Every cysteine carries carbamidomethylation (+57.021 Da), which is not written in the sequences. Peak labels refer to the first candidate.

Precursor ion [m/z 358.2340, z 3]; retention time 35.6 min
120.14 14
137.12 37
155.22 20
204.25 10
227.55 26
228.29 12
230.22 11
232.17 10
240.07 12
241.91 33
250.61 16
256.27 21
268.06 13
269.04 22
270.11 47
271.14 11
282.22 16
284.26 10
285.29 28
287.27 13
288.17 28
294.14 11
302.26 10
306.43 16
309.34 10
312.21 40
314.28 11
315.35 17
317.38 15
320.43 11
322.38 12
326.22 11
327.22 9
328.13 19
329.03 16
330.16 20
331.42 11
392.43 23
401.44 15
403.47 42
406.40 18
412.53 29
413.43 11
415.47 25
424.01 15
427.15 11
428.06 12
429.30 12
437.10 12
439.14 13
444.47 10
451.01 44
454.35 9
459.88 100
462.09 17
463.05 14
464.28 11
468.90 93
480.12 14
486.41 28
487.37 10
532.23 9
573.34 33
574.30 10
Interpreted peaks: 120.14 [F immonium], 137.12 [y1-H2O], 155.22 [y1], 241.91 [b4-H2O++], 287.27 [y5++], 412.53 [y7++], 451.01 [b8-H2O++], 459.88 [b8++], 468.90 [y8++], 486.41 [y4], 487.37 [y4 M+1], 573.34 [y5], 574.30 [y5 M+1]
Top hit: K(+8.01)LLHSFLAK(+8.01) (confidence 0.90)
Chemical formula: C39[13C]12H85N9[15N]4O11 | Calculated mass: 1071.6775 Da | Precursor error: +2.4 ppm | Bonds covered: 5 of 8 | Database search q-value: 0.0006 | Protein match: Acyl-coenzyme A thioesterase 9, mitochondrial (ACOT9, Q9Y305) | Precursor neutral mass: 1071.680 Da | Order not shown by the fragments: L3-H4, F6-A8

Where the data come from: Sample organism: Homo sapiens. Sample details: strain: RPE-1; material: cell lysate; extract: GFP nanotrap immunoprecipitation; silac channels: GFP (light), GFP-SNX3 (medium), GFP-SNX12 (heavy). Enzyme: trypsin. Instrument: LTQ Orbitrap Velos, CID. Fragment masses are of low resolution, good to about 0.5 m/z.